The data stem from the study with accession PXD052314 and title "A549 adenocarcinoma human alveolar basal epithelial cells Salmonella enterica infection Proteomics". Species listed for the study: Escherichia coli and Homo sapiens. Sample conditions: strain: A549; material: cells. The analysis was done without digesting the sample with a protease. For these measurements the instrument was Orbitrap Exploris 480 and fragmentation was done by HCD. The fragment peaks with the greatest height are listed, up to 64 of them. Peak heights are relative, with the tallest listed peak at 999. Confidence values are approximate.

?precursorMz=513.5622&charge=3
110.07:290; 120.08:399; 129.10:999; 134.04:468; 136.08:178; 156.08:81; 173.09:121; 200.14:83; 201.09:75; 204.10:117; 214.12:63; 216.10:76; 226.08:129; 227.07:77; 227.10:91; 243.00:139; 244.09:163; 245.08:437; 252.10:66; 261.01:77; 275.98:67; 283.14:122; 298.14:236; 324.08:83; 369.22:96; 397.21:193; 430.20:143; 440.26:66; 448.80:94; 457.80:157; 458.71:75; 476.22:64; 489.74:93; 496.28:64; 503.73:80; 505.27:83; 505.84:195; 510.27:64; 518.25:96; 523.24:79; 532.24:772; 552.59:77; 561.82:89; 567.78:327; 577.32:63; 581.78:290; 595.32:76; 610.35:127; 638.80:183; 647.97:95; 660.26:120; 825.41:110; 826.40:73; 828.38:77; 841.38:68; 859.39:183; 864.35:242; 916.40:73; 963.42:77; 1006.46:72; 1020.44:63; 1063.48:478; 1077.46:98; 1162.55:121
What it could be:
  AKGDRSEDFGVNED, 98%
Mods: none | Formula: C62H95N19O27 | Calculated monoisotopic mass: 1537.6645 Da | Bond coverage: 7 of 13 | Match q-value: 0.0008 | Protein: Annexin A1 (ANXA1, P04083) | Order not shown by the fragments: A1-K2, G3-D8
Annotation: b3-H2O++ at 120.08 | y1 at 134.04 | b2 at 200.14 | y2-H2O at 245.08 | b8++ at 430.20 | b9++ at 503.73 | b10-H2O++ at 523.24 | b10++ at 532.24 | b11++ at 581.78 | b12++ at 638.80 | b8-H2O at 841.38 | b8 at 859.39 | b9 at 1006.46 | b10 at 1063.48 | b11 at 1162.55